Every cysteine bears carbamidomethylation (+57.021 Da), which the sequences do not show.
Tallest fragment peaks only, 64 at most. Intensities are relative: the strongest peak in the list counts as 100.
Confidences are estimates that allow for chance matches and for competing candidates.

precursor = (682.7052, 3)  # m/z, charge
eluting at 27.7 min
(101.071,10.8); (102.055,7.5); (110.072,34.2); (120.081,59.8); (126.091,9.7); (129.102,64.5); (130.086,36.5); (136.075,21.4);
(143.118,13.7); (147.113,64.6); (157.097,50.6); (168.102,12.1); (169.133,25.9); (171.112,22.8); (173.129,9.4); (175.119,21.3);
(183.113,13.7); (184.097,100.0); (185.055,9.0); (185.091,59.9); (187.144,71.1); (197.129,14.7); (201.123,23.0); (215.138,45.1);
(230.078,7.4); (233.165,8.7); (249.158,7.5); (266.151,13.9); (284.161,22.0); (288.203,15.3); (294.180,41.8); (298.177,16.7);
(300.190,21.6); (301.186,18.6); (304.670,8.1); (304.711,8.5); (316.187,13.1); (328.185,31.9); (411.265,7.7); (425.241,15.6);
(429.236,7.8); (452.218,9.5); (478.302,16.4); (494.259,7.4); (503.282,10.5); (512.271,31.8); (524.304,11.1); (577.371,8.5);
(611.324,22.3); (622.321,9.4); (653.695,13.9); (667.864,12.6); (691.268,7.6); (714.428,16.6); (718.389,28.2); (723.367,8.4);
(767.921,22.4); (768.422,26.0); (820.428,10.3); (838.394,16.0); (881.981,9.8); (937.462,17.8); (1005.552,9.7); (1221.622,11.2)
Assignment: SPVK(succ)VTLSEGPHHVALFK
ID confidence: 0.99
Mods: succinylation on K4
Chemical formula: C94H148N24O27
Cleavages seen: 14 of 17
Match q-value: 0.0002
Observed mass: 2045.094 Da
Order not shown by the fragments: S8-E9, G10-H12
Fragment assignments: 147.113 y1; 294.180 y2; 478.302 y4; 577.371 y5; 714.428 y6; 1005.552 y9; 503.282 y9++; 1221.622 y11; 611.324 y11++; 667.864 y12++; 718.389 y13++; 767.921 y14++; 881.981 y15++; 653.695 y17+++; 185.091 b2; 284.161 b3; 512.271 b4; 820.428 b15++; 129.102 y1-H2O; 130.086 y1-NH3; 266.151 b3-H2O; 494.259 b4-H2O; 157.097 a2; 143.118 internal VA-CO; 169.133 internal PV-CO; 171.112 internal VA; 173.129 internal VT-CO; 183.113 internal VT-H2O; 187.144 internal TL-CO; 197.129 internal PV; 201.123 internal VT; 215.138 internal TL; 300.190 internal VK(succ)-CO; 328.185 internal VK(succ); 425.241 internal PVK(succ); 429.236 internal K(succ)VT; 524.304 internal PVK(succ)V; 102.055 imm(E); 110.072 imm(H); 120.081 imm(F); 768.422 y14++ isotope

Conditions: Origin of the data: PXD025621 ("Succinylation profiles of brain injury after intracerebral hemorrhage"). organism=Mus musculus. Brain tissue lysed in urea buffer with nicotinamide and trichostatin A, trypsin-digested, succinyllysine peptides enriched with antibody beads, C18 ZipTip desalting; EASY-nLC 1200 reverse-phase gradient, Q Exactive HF(-X) data-dependent HCD, label-free quantification. Recorded for this sample: strain: C57BL/6; material: brain tissue; treatment: sham (saline injection); time: 3 days after surgery; extract: succinyllysine-enriched peptides. The peptides come from proteins digested with trypsin. Acquired on Q Exactive HF with HCD.